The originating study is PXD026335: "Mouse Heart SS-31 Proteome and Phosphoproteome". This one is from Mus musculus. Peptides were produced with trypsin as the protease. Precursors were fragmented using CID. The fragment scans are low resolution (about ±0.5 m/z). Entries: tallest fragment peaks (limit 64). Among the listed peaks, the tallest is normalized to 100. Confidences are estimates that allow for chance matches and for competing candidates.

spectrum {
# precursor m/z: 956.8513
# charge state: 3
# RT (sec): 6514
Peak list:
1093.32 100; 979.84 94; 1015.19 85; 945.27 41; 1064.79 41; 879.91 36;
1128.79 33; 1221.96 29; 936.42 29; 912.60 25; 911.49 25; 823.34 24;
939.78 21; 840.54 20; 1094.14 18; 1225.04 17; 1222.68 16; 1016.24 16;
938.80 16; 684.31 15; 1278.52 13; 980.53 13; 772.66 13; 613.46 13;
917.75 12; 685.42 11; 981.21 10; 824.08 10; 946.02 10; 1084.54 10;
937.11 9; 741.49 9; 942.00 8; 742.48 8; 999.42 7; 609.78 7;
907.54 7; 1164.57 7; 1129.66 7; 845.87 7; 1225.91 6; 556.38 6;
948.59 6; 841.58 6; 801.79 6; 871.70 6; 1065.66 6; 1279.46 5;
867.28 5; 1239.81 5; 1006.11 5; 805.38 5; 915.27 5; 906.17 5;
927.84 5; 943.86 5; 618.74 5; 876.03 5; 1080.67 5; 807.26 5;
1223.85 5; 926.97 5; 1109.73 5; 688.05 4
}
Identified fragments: y14++ at 772.66 | y15++ at 823.34 | y16++ at 879.91 | y17++ at 936.42 | y18++ at 979.84 | y19++ at 1015.19 | y20++ at 1064.79 | y21++ at 1093.32 | y22++ at 1128.79 | y24++ at 1221.96 | y25++ at 1278.52 | b7 at 684.31 | b8 at 741.49 | b9 at 840.54 | b10 at 911.49 | b20++ at 948.59 | b11-H2O at 980.53 | b20-H2O++ at 939.78 | b9 iso1 at 841.58
Likeliest peptide: (+27.99)-TALLDAAGVASLLTTAEAVVTEIPKEEK - tentative, 40%
Observed mass: 2867.532 Da